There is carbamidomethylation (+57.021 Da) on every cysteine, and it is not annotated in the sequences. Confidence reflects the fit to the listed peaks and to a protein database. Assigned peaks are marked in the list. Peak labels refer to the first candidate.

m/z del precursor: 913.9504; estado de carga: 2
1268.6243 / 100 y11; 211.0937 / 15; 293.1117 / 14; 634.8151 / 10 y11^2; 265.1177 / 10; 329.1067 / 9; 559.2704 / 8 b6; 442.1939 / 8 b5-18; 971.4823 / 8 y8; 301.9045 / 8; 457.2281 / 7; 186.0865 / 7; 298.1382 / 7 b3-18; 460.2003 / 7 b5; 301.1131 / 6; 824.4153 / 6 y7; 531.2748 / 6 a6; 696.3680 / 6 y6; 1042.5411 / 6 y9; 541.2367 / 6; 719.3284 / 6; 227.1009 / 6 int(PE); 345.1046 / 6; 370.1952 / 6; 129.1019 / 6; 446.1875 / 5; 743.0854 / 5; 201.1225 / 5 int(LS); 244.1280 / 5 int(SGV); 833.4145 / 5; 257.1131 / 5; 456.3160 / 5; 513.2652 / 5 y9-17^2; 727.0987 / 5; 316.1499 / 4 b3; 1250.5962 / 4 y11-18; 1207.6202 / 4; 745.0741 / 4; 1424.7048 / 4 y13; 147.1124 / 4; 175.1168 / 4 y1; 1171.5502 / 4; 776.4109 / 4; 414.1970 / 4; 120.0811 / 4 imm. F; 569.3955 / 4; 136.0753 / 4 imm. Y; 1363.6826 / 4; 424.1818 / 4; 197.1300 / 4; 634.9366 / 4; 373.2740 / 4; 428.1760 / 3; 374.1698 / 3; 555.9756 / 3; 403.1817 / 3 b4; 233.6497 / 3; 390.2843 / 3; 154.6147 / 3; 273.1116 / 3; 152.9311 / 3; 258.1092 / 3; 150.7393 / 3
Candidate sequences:
1. SDLSGVPEAFQYGLSTR | firm, 99%
Modified residues: none
Chemical formula: C80H123N21O28
Calculated monoisotopic mass: 1825.8846 Da
Bonds covered: 9 of 16
Measured neutral mass: 1825.886 Da

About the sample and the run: Digestion protease: trypsin. Which instrument and fragmentation? Q Exactive and HCD.